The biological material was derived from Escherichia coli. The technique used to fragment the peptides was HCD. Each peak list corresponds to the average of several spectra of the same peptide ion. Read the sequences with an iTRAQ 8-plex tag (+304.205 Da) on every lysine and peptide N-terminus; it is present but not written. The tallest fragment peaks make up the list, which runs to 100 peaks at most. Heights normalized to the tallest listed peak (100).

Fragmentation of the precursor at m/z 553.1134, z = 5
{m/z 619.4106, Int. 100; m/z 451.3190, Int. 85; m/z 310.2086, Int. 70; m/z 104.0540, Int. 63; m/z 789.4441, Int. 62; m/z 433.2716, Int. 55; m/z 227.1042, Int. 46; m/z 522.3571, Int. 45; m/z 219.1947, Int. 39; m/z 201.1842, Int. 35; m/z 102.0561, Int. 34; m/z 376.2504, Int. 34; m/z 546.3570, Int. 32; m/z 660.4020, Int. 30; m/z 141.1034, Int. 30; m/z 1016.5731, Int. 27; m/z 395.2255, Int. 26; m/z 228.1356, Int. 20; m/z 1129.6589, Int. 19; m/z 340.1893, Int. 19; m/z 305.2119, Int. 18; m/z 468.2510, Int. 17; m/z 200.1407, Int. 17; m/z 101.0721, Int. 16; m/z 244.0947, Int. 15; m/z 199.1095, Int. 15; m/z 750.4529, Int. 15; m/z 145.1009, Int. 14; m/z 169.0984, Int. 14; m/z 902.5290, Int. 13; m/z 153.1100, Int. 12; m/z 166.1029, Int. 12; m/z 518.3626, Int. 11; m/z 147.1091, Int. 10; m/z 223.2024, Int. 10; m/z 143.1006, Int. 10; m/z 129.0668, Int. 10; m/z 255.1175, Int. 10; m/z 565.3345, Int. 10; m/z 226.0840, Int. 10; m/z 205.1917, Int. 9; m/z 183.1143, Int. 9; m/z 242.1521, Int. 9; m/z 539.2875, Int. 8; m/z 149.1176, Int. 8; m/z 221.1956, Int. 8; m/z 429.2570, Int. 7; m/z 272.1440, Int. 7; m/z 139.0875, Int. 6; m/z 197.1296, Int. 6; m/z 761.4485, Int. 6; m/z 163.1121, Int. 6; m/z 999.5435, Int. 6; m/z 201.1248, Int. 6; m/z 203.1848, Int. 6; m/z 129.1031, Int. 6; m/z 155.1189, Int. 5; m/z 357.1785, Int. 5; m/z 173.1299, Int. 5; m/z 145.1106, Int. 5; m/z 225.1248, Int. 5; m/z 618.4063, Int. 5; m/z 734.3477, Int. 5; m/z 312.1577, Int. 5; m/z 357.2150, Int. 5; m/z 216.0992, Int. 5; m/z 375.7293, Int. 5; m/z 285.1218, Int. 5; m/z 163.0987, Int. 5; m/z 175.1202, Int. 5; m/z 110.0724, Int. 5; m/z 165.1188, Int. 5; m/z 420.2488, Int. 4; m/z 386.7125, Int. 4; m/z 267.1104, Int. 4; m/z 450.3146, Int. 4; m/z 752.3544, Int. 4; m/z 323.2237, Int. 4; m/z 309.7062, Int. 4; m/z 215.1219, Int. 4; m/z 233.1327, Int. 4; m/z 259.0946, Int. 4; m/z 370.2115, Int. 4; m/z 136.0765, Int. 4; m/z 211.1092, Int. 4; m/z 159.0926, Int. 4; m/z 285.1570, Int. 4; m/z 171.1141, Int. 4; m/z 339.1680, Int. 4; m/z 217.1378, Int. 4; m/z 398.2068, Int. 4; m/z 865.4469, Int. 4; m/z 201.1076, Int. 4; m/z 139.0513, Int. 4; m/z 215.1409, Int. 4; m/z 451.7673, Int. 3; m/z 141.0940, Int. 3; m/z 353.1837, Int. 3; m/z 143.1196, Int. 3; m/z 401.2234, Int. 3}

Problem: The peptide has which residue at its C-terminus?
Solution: Lysine, symbol K.

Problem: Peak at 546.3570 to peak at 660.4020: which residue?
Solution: With a residue mass of 114.0429, asparagine (N) matches the gap of 114.0450.

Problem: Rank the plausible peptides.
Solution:
#1 AGLNEINLPELQAGSSIMPAK (confidence 0.99)

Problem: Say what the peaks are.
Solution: 451.3190 (y1); 522.3571 (y2); 619.4106 (y3); 310.2086 (y3 2+); 750.4529 (y4); 375.7293 (y4 2+); 376.2504 (b1); 433.2716 (b2); 546.3570 (b3); 660.4020 (b4); 789.4441 (b5); 902.5290 (b6); 1016.5731 (b7); 1129.6589 (b8); 999.5435 (b7-NH3); 518.3626 (a3); 761.4485 (a5); 129.0668 (int. AG); 141.1034 (int. PA-CO); 143.1196 (int. GL-CO); 169.0984 (int. PA); 171.1141 (int. GL); 173.1299 (int. SI-CO); 183.1143 (int. SI-H2O); 199.1095 (int. PE-CO); 200.1407 (int. LN-CO); 201.1248 (int. SI); 216.0992 (int. AGS); 226.0840 (int. NE-H2O); 227.1042 (int. PE); 228.1356 (int. LN); 242.1521 (int. LQ); 244.0947 (int. NE); 285.1570 (int. GLN); 339.1680 (int. LNE-H2O); 340.1893 (int. LPE); 357.1785 (int. LNE); 370.2115 (int. LQAG); 468.2510 (int. PELQ); 539.2875 (int. PELQA); 101.0721 (imm(Q)); 102.0561 (imm(E)); 104.0540 (imm(M)); 305.2119 (intact tag)

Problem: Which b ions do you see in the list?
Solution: b1, b2, b3, b4, b5, b6, b7 and b8.